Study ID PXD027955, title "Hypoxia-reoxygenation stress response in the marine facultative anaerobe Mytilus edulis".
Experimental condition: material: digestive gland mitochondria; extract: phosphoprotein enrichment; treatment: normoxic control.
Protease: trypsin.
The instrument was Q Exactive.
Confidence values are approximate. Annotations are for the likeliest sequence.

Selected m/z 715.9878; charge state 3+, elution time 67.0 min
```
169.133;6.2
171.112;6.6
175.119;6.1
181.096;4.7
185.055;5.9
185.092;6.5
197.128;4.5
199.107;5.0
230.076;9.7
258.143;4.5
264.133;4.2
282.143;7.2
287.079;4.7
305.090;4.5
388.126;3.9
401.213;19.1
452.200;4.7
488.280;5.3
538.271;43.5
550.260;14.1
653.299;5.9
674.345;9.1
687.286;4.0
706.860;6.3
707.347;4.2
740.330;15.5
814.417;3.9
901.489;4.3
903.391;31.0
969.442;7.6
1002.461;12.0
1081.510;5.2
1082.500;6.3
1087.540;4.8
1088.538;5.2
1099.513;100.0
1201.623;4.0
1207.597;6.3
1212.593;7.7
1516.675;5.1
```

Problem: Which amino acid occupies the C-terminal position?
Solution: Residue: arginine (R).

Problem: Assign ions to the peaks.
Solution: 175.119 y1 +R | 401.213 y3 +PE | 538.271 y4 +H | 653.299 y5 +D | 740.330 y6 +S | 903.391 y7 +Y | 452.200 y7++ | 1002.461 y8 +V | 1099.513 y9 +P | 550.260 y9++ | 1212.593 y10 +L | 1516.675 y13 +GSC[+57.0215] | 230.076 b2 +DN | 687.286 b7 | 1081.510 y9-H2O | 169.133 int PV-CO | 171.112 int PT-CO | 181.096 int PT-H2O | 197.128 int PV | 199.107 int PT | 287.079 int GSC[+57.0215]-H2O | 305.090 int GSC[+57.0215]

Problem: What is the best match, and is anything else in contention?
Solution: DNPTTTGSC[+57.0215]LPVYSDHPER (very strong)